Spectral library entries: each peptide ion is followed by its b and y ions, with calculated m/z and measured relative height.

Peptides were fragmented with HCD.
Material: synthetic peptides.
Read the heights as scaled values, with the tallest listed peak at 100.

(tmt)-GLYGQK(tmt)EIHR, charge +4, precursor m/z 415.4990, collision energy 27
<pre>
175.119 (int. 12) [y1];
277.656 (int. 7) [y4(2+)];
287.192 (int. 13) [b1];
304.526 (int. 5) [y5(3+)];
312.178 (int. 25) [y2];
366.219 (int. 13) [y7(3+)];
400.276 (int. 100) [b2];
420.573 (int. 5) [y8(3+)];
425.262 (int. 19) [y3];
456.285 (int. 66) [y5(2+)];
520.314 (int. 27) [y6(2+)];
548.825 (int. 74) [y7(2+)];
553.342 (int. 24) [b6(2+)];
554.305 (int. 29) [y4];
563.339 (int. 31) [b3];
617.863 (int. 17) [b7(2+)];
620.361 (int. 26) [b4]
</pre>

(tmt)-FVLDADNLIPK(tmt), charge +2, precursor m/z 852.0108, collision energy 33
<pre>
376.276 (int. 4) [y1];
377.239 (int. 12) [b1];
473.328 (int. 100) [y2];
476.307 (int. 13) [b2];
586.413 (int. 9) [y3];
589.391 (int. 8) [b3];
699.497 (int. 2) [y4];
704.418 (int. 21) [b4];
775.455 (int. 4) [b5];
813.540 (int. 8) [y5];
890.482 (int. 15) [b6];
928.567 (int. 2) [y6];
999.604 (int. 7) [y7];
1004.525 (int. 12) [b7];
1114.631 (int. 4) [y8];
1117.609 (int. 20) [b8];
1227.715 (int. 4) [y9];
1230.693 (int. 24) [b9];
1326.783 (int. 2) [y10]
</pre>

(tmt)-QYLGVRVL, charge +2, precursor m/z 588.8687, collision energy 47
<pre>
132.102 (int. 6) [y1];
231.170 (int. 16) [y2];
358.229 (int. 100) [b1];
387.271 (int. 9) [y3];
410.258 (int. 4) [y7(2+)];
473.787 (int. 8) [b6(2+)];
486.340 (int. 3) [y4];
521.292 (int. 81) [b2];
543.361 (int. 14) [y5];
634.376 (int. 32) [b3];
656.445 (int. 8) [y6];
691.398 (int. 70) [b4];
790.466 (int. 14) [b5];
819.509 (int. 9) [y7]
</pre>

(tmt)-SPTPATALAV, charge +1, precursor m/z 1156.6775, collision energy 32
<pre>
317.202 (int. 68) [b1];
414.255 (int. 3) [b2];
515.303 (int. 100) [b3];
612.355 (int. 2) [b4];
642.382 (int. 24) [y7];
683.393 (int. 46) [b5];
743.430 (int. 1) [y8];
784.440 (int. 55) [b6];
840.483 (int. 19) [y9];
855.477 (int. 89) [b7];
968.561 (int. 81) [b8];
1039.599 (int. 53) [b9]
</pre>

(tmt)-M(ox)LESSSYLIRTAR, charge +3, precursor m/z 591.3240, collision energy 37
<pre>
175.119 (int. 100) [y1];
246.156 (int. 9) [y2];
252.156 (int. 1) [y4(2+)];
308.698 (int. 6) [y5(2+)];
347.204 (int. 29) [y3];
365.240 (int. 24) [y6(2+)];
377.206 (int. 16) [b1];
446.772 (int. 10) [y7(2+)];
490.290 (int. 21) [b2];
503.305 (int. 6) [y4];
533.804 (int. 17) [y9(2+)];
577.320 (int. 57) [y10(2+)];
616.389 (int. 4) [y5];
619.332 (int. 13) [b3];
641.841 (int. 33) [y11(2+)];
698.383 (int. 57) [y12(2+)];
706.364 (int. 9) [b4];
763.908 (int. 3) [b11(2+)];
793.396 (int. 6) [b5];
799.427 (int. 13) [b12(2+)];
880.428 (int. 14) [b6];
1043.492 (int. 6) [b7];
1153.632 (int. 4) [y10];
1156.576 (int. 3) [b8]
</pre>

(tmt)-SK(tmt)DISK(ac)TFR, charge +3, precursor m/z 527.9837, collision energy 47
<pre>
175.119 (int. 62) [y1];
317.202 (int. 10) [b1];
322.187 (int. 12) [y2];
337.734 (int. 3) [b2(2+)];
395.247 (int. 100) [b3(2+)];
423.235 (int. 9) [y3];
451.789 (int. 15) [b4(2+)];
495.305 (int. 21) [b5(2+)];
580.358 (int. 11) [b6(2+)];
593.341 (int. 7) [y4];
630.882 (int. 2) [b7(2+)];
633.374 (int. 14) [y8(2+)];
680.373 (int. 14) [y5];
704.416 (int. 4) [b8(2+)];
789.487 (int. 6) [b3];
793.457 (int. 32) [y6];
902.571 (int. 2) [b4];
908.484 (int. 7) [y7]
</pre>

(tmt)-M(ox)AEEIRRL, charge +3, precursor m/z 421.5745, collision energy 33
<pre>
222.656 (int. 26) [y3(2+)];
279.198 (int. 100) [y4(2+)];
288.203 (int. 3) [y2];
343.719 (int. 16) [y5(2+)];
377.206 (int. 4) [b1];
408.240 (int. 2) [y6(2+)];
443.759 (int. 13) [y7(2+)];
448.243 (int. 4) [b2];
577.285 (int. 2) [b3];
706.328 (int. 2) [b4]
</pre>

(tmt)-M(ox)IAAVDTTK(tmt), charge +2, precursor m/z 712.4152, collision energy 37
<pre>
376.276 (int. 82) [y1];
377.206 (int. 41) [b1];
477.323 (int. 35) [y2];
490.290 (int. 15) [b2];
561.327 (int. 26) [b3];
578.371 (int. 100) [y3];
632.364 (int. 19) [b4];
693.398 (int. 53) [y4];
731.432 (int. 7) [b5];
792.466 (int. 30) [y5];
846.459 (int. 12) [b6];
863.504 (int. 43) [y6];
934.541 (int. 48) [y7];
1047.625 (int. 29) [y8]
</pre>

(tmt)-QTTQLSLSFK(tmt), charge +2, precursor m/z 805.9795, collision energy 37
<pre>
358.229 (int. 61) [b1];
376.276 (int. 100) [y1];
459.276 (int. 29) [b2];
523.344 (int. 33) [y2];
560.324 (int. 24) [b3];
610.376 (int. 56) [y3];
688.383 (int. 50) [b4];
723.460 (int. 29) [y4];
801.467 (int. 37) [b5];
810.492 (int. 48) [y5];
888.499 (int. 34) [b6];
923.576 (int. 28) [y6];
1001.583 (int. 15) [b7];
1051.635 (int. 12) [y7];
1088.615 (int. 14) [b8];
1152.683 (int. 14) [y8];
1253.730 (int. 27) [y9]
</pre>

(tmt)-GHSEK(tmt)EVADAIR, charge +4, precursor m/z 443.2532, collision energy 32
<pre>
175.119 (int. 21) [y1];
212.629 (int. 31) [b2(2+)];
256.145 (int. 20) [b3(2+)];
287.192 (int. 7) [b1];
288.203 (int. 5) [y2];
320.666 (int. 22) [b4(2+)];
333.199 (int. 43) [b5(3+)];
359.240 (int. 44) [y3];
376.213 (int. 100) [b6(3+)];
409.236 (int. 16) [b7(3+)];
424.251 (int. 36) [b2];
432.915 (int. 4) [b8(3+)];
471.258 (int. 12) [b9(3+)];
474.267 (int. 38) [y4];
494.937 (int. 2) [b10(3+)];
495.274 (int. 2) [y11(3+)];
499.295 (int. 16) [b5(2+)];
511.283 (int. 5) [b3];
532.631 (int. 2) [b11(3+)];
545.304 (int. 77) [y5];
563.816 (int. 34) [b6(2+)];
565.840 (int. 32) [y8(2+)];
613.351 (int. 6) [b7(2+)];
630.361 (int. 13) [y9(2+)];
640.325 (int. 2) [b4];
644.373 (int. 23) [y6];
648.869 (int. 2) [b8(2+)];
673.878 (int. 17) [y10(2+)];
706.383 (int. 5) [b9(2+)];
741.901 (int. 2) [b10(2+)];
742.407 (int. 2) [y11(2+)];
773.415 (int. 13) [y7]
</pre>

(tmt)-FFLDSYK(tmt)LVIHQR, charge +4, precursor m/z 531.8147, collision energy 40
<pre>
175.119 (int. 30) [y1];
220.622 (int. 16) [y3(2+)];
277.164 (int. 5) [y4(2+)];
303.178 (int. 20) [y2];
326.698 (int. 1) [y5(2+)];
377.239 (int. 62) [b1];
440.236 (int. 51) [y3];
524.307 (int. 100) [b2];
553.320 (int. 77) [y4];
561.869 (int. 26) [y7(2+)];
637.391 (int. 34) [b3];
643.401 (int. 9) [y8(2+)];
652.389 (int. 33) [y5];
680.389 (int. 78) [b7(2+)];
686.917 (int. 20) [y9(2+)];
736.931 (int. 22) [b8(2+)];
744.430 (int. 12) [y10(2+)];
752.418 (int. 62) [b4];
765.473 (int. 20) [y6];
786.466 (int. 5) [b9(2+)];
800.972 (int. 2) [y11(2+)];
839.450 (int. 25) [b5];
1002.513 (int. 4) [b6]
</pre>

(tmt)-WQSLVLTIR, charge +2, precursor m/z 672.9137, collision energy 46
<pre>
175.119 (int. 100) [y1];
288.203 (int. 18) [y2];
389.251 (int. 13) [y3];
416.250 (int. 37) [b1];
502.335 (int. 10) [y4];
544.308 (int. 41) [b2];
631.340 (int. 84) [b3];
714.487 (int. 4) [y6];
744.424 (int. 77) [b4];
801.519 (int. 10) [y7];
843.493 (int. 43) [b5];
929.578 (int. 12) [y8];
956.577 (int. 8) [b6];
1057.624 (int. 1) [b7]
</pre>

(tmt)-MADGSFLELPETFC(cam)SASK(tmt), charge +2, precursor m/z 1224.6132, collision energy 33
<pre>
361.211 (int. 22) [b1];
376.276 (int. 21) [y1];
432.248 (int. 17) [b2];
463.308 (int. 25) [y2];
534.345 (int. 13) [y3];
547.275 (int. 100) [b3];
604.296 (int. 11) [b4];
621.377 (int. 17) [y4];
691.328 (int. 23) [b5];
781.408 (int. 21) [y5];
838.397 (int. 30) [b6];
928.476 (int. 13) [y6];
951.481 (int. 32) [b7];
1029.524 (int. 16) [y7];
1080.523 (int. 69) [b8];
1158.566 (int. 4) [y8];
1193.607 (int. 69) [b9];
1255.619 (int. 91) [y9];
1368.703 (int. 20) [y10];
1419.703 (int. 4) [b11];
1497.746 (int. 10) [y11];
1610.830 (int. 3) [y12];
1901.952 (int. 4) [y15]
</pre>